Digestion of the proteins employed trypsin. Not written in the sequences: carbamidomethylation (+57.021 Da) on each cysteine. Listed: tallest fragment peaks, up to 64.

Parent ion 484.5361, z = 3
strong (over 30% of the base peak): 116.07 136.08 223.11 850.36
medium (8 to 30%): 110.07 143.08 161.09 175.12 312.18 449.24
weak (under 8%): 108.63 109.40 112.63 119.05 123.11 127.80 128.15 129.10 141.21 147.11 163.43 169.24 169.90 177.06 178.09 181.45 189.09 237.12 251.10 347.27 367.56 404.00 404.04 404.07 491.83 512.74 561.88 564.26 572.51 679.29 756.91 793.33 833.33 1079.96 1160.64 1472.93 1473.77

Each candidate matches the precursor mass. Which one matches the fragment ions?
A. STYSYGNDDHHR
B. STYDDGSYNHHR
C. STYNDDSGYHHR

Choice A, STYSYGNDDHHR.

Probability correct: 99%
Peaks accounted for: 110.07 [imm(H)] | 136.08 [imm(Y)] | 161.09 [a2] | 175.12 [y1] | 189.09 [b2] | 223.11 [int(YS-CO)] | 251.10 [int(YS)] | 312.18 [y2] | 449.24 [y3] | 564.26 [y4] | 679.29 [y5] | 793.33 [y6] | 833.33 [y7-NH3] | 850.36 [y7]